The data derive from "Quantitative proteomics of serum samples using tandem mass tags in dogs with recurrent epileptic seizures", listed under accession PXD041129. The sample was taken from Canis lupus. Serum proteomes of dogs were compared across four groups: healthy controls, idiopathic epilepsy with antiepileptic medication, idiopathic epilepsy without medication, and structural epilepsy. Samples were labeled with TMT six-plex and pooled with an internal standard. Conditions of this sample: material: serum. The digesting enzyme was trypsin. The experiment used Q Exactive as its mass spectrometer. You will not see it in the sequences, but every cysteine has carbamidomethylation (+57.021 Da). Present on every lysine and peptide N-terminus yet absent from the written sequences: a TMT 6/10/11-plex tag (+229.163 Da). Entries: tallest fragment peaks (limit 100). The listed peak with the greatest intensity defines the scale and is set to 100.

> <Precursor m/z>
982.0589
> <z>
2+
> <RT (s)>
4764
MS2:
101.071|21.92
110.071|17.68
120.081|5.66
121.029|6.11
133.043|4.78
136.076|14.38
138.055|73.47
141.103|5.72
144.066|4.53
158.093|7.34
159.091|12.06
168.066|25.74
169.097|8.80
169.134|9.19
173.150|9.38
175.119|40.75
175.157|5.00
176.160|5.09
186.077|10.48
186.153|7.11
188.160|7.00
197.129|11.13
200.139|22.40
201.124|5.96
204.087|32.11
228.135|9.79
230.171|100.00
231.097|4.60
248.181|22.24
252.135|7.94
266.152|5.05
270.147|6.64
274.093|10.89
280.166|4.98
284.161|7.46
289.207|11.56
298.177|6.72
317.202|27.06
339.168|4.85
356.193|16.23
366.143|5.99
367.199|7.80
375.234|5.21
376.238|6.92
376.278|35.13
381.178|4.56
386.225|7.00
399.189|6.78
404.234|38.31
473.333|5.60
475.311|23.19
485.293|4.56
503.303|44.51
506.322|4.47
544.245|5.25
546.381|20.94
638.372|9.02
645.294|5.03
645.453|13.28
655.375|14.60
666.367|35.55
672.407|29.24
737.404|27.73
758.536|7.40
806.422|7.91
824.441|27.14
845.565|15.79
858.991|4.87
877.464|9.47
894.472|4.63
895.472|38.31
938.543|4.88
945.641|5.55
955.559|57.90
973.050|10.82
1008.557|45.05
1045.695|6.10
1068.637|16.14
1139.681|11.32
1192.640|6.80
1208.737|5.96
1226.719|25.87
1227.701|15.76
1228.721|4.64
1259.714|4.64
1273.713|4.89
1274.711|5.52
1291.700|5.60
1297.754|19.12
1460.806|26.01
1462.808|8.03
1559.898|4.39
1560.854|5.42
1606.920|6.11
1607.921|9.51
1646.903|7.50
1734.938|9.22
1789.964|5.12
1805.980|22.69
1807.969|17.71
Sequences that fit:
#1 SSVYASALPSVPVTSLR: 0.99
Modifications: only the fixed ones
Chemical formula: C85[13C]4H148N21[15N]O27
Precursor error: +2.2 ppm
Matched intensity: 56%
Ion assignments: {"y1": 175.119, "y3": 375.234, "y6": 672.407, "y9": 955.559, "y10": 1068.637, "y11": 1139.681, "y12": 1226.719, "y13": 1297.754, "y14": 1460.806, "y16": 1646.903, "b1": 317.202, "b2": 404.234, "b3": 503.303, "b4": 666.367, "b5": 737.404, "b6": 824.441, "b7": 895.472, "b8": 1008.557, "b10": 1192.640, "b11": 1291.700, "y1-NH3": 158.093, "y6-NH3": 655.375, "b2-H2O": 386.225, "b3-H2O": 485.293, "b6-H2O": 806.422, "b7-H2O": 877.464, "b11-H2O": 1273.713, "a1": 289.207, "a2": 376.238, "a3": 475.311, "a4": 638.372, "prec-H2O^2+": 973.050, "int. VP-CO": 169.134, "int. VP": 197.129, "int. VT": 201.124, "int. PSV-H2O": 266.152, "int. LPS-H2O": 280.166, "int. PSV": 284.161, "int. LPS": 298.177, "immonium Y": 136.076, "tag ion": 230.171, "b11-H2O isotope": 1274.711}